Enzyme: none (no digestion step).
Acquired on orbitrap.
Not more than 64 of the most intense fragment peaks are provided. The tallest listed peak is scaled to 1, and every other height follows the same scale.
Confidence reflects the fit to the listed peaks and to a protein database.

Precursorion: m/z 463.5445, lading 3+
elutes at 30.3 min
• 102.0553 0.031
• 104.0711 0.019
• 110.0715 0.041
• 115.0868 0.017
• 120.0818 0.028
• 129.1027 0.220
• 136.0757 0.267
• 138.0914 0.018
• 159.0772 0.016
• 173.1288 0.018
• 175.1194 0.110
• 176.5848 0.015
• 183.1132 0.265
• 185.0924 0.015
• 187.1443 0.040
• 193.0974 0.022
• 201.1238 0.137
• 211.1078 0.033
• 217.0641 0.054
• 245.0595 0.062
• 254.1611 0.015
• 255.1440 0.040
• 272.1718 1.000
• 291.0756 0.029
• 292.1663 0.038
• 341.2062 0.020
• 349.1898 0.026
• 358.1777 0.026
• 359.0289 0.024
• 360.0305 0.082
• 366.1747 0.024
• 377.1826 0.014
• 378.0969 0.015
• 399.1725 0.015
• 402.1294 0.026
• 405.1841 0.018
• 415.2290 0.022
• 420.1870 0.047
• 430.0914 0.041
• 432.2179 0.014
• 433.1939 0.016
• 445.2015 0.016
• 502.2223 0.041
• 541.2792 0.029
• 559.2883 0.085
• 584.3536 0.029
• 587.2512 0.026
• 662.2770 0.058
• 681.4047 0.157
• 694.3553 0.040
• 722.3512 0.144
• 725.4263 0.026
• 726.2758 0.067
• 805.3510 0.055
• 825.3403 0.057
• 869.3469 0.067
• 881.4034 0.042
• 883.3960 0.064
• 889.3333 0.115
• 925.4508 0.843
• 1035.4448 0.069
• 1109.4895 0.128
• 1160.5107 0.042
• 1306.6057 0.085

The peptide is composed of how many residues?
Number of residues: 11.

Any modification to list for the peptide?
The answer is yes: oxidation on M7.

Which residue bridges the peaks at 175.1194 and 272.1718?
The separation is 97.0524, consistent with proline (P) at residue mass 97.0528.

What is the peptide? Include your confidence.
- EVYKGYM[+15.9949]DDPR - 99%

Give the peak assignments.
175.1194 is y1, 272.1718 is y2, 502.2223 is y4, 869.3469 is y7, 1160.5107 is y9, 254.1611 is y2-H2O, 255.1440 is y2-NH3, 805.3510 is y7-CH4SO, 211.1078 is b2-H2O, 559.2883 is b5-H2O, 722.3512 is b6-H2O, 102.0553 is a1, 201.1238 is a2, 349.1898 is internal YKG, 378.0969 is internal M[+15.9949]DD, 136.0757 is immonium Y

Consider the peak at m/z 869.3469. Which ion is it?
The peak at m/z 869.3469 is the ion y7, which here means the last 7 residues (GYMDDPR), charge 1+.